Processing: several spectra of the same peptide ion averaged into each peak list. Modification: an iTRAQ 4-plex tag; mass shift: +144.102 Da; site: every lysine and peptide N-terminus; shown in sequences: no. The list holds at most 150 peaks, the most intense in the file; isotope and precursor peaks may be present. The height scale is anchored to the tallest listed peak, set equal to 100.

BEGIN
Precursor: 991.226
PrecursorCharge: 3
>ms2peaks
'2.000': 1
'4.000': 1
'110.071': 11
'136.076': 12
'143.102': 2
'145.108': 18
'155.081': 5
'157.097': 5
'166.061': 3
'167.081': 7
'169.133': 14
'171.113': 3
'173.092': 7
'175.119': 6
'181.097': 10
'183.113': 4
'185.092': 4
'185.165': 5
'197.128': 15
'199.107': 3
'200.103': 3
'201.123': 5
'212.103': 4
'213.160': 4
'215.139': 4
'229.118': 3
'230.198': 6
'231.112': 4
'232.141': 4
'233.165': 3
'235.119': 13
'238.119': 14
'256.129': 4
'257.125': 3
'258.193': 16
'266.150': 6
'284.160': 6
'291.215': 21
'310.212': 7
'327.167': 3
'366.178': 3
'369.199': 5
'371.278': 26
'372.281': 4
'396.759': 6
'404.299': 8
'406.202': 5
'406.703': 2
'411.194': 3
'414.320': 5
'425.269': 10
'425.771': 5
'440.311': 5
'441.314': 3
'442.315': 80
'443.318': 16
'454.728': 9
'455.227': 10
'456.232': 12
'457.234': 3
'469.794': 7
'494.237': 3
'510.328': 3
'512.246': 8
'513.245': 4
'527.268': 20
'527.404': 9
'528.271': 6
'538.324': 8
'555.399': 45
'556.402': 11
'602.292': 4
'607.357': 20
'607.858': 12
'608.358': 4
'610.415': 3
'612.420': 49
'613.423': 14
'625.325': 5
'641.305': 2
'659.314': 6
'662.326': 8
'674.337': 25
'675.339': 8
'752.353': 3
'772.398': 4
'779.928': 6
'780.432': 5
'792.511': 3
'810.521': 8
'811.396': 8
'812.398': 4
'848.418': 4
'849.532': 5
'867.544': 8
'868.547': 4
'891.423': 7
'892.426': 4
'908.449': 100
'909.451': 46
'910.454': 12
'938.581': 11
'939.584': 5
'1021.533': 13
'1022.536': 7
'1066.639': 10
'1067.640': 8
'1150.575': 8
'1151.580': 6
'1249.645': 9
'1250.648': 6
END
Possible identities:
1. IIALGPTGAQFLSPVIVEIPHFASHGR	99%
Elemental formula: C136[13C]3H219N36[15N]O35; Calculated mass: 2970.6565 Da; Share of listed intensity explained: 82%; Cleavages seen: 21 of 26
Explained peaks: 110.07 is imm. H, 145.11 is intact tag, 155.08 is internal-GP, 157.10 is internal-SP-28, 167.08 is internal-SP-18, 169.13 is internal-PV-28, 171.11 is internal-LG, 175.12 is y1, 181.10 is internal-PT-18, 183.11 is internal-LS-18, 185.09 is internal-SP, 185.17 is internal-VI-28, 197.13 is internal-PV, 199.11 is internal-PT, 200.10 is internal-AQ, 201.12 is internal-LS, 213.16 is internal-VI, 229.12 is internal-VE, 230.20 is a1, 232.14 is y2, 235.12 is internal-PH, 238.12 is internal-GPT-18, 256.13 is internal-GPT, 257.13 is internal-GAQ, 258.19 is b1, 266.15 is internal-SPV-18, 284.16 is internal-SPV, 310.21 is internal-PVI, 327.17 is internal-PTGA, 369.20 is y3, 371.28 is b2, 372.28 is b2 isotope, 406.20 is y7^2, 406.70 is y7^2 isotope, 414.32 is a3, 442.32 is b3, 443.32 is b3 isotope, 454.73 is y8^2, 455.23 is internal-PTGAQ, 456.23 is y4, 457.23 is y4 isotope, 527.27 is y5, 527.40 is a4, 528.27 is y5 isotope, 538.32 is internal-PVIVE, 555.40 is b4, 556.40 is b4 isotope, 602.29 is internal-PTGAQF, 612.42 is b5, 613.42 is b5 isotope, 625.33 is y11^2, 674.34 is y6, 675.34 is y6 isotope, 779.93 is y14^2, 780.43 is y14^2 isotope, 792.51 is b7-18, 810.52 is b7, 811.40 is y7, 812.40 is y7 isotope, 849.53 is b8-18, 867.54 is b8, 868.55 is b8 isotope, 891.42 is y8-17, 892.43 is y8-17 isotope, 908.45 is y8, 909.45 is y8 isotope, 910.45 is y8 2nd isotope, 938.58 is b9, 939.58 is b9 isotope, 1021.53 is y9, 1022.54 is y9 isotope, 1066.64 is b10, 1067.64 is b10 isotope, 1150.58 is y10, 1151.58 is y10 isotope, 1249.65 is y11, 1250.65 is y11 isotope

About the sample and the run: Organism of origin: Plasmodium falciparum. Fragmented using HCD.